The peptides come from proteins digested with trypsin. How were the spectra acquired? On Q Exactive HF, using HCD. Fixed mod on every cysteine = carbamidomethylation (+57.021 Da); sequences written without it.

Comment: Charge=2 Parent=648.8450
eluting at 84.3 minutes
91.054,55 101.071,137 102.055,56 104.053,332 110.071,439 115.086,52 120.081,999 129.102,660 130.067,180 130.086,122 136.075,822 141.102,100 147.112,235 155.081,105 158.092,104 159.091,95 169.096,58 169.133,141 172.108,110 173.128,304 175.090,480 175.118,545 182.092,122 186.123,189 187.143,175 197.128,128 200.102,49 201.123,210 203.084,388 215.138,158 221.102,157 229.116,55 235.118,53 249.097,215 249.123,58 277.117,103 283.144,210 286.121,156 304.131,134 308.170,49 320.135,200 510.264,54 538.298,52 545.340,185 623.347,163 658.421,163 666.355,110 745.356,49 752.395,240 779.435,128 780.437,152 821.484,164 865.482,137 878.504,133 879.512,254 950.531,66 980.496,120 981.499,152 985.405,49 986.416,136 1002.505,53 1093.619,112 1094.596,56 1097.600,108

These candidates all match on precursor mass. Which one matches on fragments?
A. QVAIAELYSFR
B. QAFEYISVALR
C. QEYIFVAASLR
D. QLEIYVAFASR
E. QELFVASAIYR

Candidate B, QAFEYISVALR.

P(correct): 0.99
Annotated peaks:
imm(F)	120.081
imm(Y)	136.075
y1+	175.118
y5+	545.340
y7+	821.484
y6+	658.421
a1+	101.071
b2-H2O+	182.092
a2+	172.108
y9+	1097.600
y1-NH3+	158.092
y8+	950.531
imm(E)	102.055
b2+	200.102
Apparently also in the isolation window: MALDIEIATYR (2+), giving b2+ 203.084, y4+ 510.264, y5+ 623.347, y6+ 752.395, y8+ 980.496